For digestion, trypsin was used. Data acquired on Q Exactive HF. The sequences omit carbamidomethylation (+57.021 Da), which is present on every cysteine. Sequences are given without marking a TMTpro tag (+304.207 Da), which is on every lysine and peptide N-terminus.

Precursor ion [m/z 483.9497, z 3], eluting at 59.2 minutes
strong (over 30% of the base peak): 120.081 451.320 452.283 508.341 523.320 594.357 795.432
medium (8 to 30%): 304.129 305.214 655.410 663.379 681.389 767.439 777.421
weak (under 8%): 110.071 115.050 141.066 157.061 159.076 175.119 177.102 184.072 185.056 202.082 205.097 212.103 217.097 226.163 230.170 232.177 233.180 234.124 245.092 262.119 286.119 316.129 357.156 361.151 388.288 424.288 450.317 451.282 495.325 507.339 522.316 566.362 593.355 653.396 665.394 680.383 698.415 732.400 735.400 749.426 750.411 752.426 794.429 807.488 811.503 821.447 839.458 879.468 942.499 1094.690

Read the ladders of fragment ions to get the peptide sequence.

The 3+ precursor ion, m/z 483.9497, has neutral mass 1448.827 Da.

The y ladder begins at 19.018 (water plus a proton) and is read from the C-terminus:
y1 451.320: +432.302 = K(+304.21)
y2 508.341: +57.021 = G
y3 655.410: +147.069 = F
Taking the last y ion from MH+ leaves 794.42 = a gap that this step does not resolve

Reading from the N-terminal end, the b series starts at a proton (1.007):
b1 452.283: +451.276 = F with the terminal +304.21
b2 523.320: +71.037 = A
b3 594.357: +71.037 = A
b4 681.389: +87.032 = S
b5 795.432: +114.043 = N
b6 942.499: +147.067 = F
Delta (MH+ - H2O - last b): 489.32 = maybe G + K(+304.21); order not shown

With a calculated mass of 1448.827 Da, FAASNFGK is the matched peptide.

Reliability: confident
Ion assignments:
mz,ion
120.081,immonium F
141.066,internal AS-H2O
159.076,internal AS
177.102,internal FG-CO
184.072,internal SN-H2O
202.082,internal SN
205.097,internal FG
226.163,y1++
234.124,internal NF-CO
262.119,internal NF
305.214,whole tag
424.288,a1
451.320,y1
452.283,b1
495.325,a2
508.341,y2
523.320,b2
566.362,a3
594.357,b3
653.396,a4
655.410,y3
663.379,b4-H2O
681.389,b4
752.426,y4-NH3
767.439,a5
777.421,b5-H2O
795.432,b5
839.458,y5-NH3
942.499,b6